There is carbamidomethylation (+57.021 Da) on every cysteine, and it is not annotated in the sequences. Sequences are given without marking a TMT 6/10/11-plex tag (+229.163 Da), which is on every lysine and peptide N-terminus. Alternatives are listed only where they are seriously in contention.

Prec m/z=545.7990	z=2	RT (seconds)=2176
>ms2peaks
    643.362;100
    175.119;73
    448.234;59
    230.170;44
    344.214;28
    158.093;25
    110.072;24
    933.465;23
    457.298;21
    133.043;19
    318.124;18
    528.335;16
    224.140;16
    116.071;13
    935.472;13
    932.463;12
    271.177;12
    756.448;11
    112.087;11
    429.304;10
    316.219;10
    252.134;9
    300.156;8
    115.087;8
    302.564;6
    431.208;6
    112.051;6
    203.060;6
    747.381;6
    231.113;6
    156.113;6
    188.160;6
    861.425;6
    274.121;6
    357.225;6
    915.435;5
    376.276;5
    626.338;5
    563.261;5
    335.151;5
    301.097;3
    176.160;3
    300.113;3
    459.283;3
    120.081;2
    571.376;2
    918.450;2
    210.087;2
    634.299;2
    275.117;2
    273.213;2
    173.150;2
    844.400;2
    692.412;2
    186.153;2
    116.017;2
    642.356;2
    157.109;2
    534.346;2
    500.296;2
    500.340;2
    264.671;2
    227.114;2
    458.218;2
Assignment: NLADLCR (95%)
Theoretical neutral mass: 1089.5804 Da
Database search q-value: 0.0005
Source protein: Leucine-rich HEV glycoprotein (Lrg1, Q91XL1)
Fragment matches: 112.087 is immonium R-NH3, 133.043 is immonium C(cam), 157.109 is y1-H2O, 158.093 is y1-NH3, 175.119 is y1, 230.170 is intact tag, 274.121 is LC internal, 300.156 is LAD internal, 316.219 is a1, 318.124 is y2-NH3, 335.151 is y2, 344.214 is b1, 429.304 is a2, 431.208 is y3-NH3, 448.234 is y3, 457.298 is b2, 500.340 is a3, 528.335 is b3, 563.261 is y4, 626.338 is b4-NH3, 634.299 is y5, 643.362 is b4, 747.381 is y6, 756.448 is b5

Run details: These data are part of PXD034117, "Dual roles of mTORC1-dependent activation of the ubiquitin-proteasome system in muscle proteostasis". Sample organism: Mus musculus. Recorded for this sample: material: skeletal muscle. The protein sample was treated with trypsin for digestion. Instrument of acquisition: Q Exactive HF.